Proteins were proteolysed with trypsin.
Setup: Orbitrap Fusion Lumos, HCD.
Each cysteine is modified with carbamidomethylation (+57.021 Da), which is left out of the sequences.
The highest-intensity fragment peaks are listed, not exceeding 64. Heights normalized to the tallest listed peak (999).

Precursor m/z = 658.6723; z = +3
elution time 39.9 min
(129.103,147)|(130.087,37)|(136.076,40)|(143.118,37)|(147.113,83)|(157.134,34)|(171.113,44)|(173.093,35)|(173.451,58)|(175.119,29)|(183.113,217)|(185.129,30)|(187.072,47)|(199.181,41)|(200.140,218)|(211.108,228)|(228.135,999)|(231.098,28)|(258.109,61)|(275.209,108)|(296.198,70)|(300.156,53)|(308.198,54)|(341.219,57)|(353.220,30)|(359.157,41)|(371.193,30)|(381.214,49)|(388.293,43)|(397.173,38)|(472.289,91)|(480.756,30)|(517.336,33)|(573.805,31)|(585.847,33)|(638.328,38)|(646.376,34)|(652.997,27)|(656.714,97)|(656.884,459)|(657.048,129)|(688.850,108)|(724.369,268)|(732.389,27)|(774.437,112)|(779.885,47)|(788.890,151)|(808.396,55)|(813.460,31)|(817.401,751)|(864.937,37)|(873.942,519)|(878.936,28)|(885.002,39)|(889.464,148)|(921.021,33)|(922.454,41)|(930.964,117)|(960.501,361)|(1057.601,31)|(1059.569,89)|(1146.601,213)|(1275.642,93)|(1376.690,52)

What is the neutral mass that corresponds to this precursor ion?
Take the m/z, subtract 1.00728, multiply what remains by 3, and you get 1972.995 Da.

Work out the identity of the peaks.
y1-H2O = 129.10, y1-NH3 = 130.09, int IG-CO = 143.12, y1 = 147.11, int IG = 171.11, int AT = 173.09, int GE = 187.07, a2 = 200.14, b2-NH3 = 211.11, b2 = 228.14, int TE = 231.10, int QE = 258.11, y2 = 275.21, int IGE = 300.16, b3 = 341.22, int GEAT = 359.16, int IGEA = 371.19, b4-NH3 = 381.21, y3 = 388.29, y8 2+ = 480.76, y4 = 517.34, y10 2+ = 573.81, y11 2+ = 638.33, y5 = 646.38, parent-NH3 3+ = 653.00, y12 2+ = 688.85, y13 2+ = 724.37, y6 = 774.44, y14-H2O 2+ = 779.89, y14 2+ = 788.89, y15-H2O 2+ = 808.40, y15 2+ = 817.40, y16-H2O 2+ = 864.94, y16 2+ = 873.94, y7 = 889.46, y17-NH3 2+ = 922.45, y17 2+ = 930.96, y8 = 960.50, y9 = 1059.57, y10 = 1146.60, y11 = 1275.64, y12 = 1376.69

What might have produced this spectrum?
LNIGEATESVADQEEIKK (prob. 99%)

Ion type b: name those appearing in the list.
b2 and b3.

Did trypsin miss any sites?
Yes, 1; the enzyme did not cut after K17.